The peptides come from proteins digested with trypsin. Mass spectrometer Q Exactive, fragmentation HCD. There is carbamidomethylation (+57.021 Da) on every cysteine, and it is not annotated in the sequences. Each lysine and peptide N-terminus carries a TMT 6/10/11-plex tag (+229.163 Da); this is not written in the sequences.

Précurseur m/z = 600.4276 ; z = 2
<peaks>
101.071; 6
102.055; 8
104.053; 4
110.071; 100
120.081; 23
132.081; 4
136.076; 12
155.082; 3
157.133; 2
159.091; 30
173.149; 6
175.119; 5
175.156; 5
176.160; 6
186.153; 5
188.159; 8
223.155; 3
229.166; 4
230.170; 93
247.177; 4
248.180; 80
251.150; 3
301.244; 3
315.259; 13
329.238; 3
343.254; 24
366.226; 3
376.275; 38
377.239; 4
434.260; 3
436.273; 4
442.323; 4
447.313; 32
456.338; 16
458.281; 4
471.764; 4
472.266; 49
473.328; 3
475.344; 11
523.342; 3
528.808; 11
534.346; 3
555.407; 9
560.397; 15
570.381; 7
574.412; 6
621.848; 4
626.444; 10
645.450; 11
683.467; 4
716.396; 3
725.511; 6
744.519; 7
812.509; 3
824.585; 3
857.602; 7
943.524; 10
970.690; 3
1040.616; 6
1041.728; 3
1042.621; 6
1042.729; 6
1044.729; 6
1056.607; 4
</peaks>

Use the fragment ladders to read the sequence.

Precursor: m/z 600.4276; charge: 2+; neutral mass: 1198.841 Da.

y ladder, starting at 19.018 for water plus a proton, read from the C-terminus:
y1 376.275: +357.257 = K(+229.16)
y2 475.344: +99.069 = V
y3 574.412: +99.068 = V
y4 645.450: +71.038 = A
y5 744.519: +99.069 = V
y6 857.602: +113.083 = L/I
Step from the last y ion to MH+: 342.25 = L/I with the terminal +229.16

b ladder from the N-terminus, baseline proton = 1.007:
b1 343.254: +342.247 = L/I with the terminal +229.16
b2 456.338: +113.084 = L/I
b3 555.407: +99.069 = V
b4 626.444: +71.037 = A
b5 725.511: +99.067 = V
b6 824.585: +99.074 = V
Subtracting water and the last b ion from MH+: 357.25 = K(+229.16)

Match: LLVAVVK, calculated mass 1198.842 Da. Caveat: nothing in these steps tells L from I.

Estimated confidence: 98%
Identified fragments: 230.170 = intact tag; 315.259 = a(1); 343.254 = b(1); 376.275 = y(1); 456.338 = b(2); 475.344 = y(2); 555.407 = b(3); 574.412 = y(3); 626.444 = b(4); 645.450 = y(4); 725.511 = b(5); 744.519 = y(5); 824.585 = b(6); 857.602 = y(6)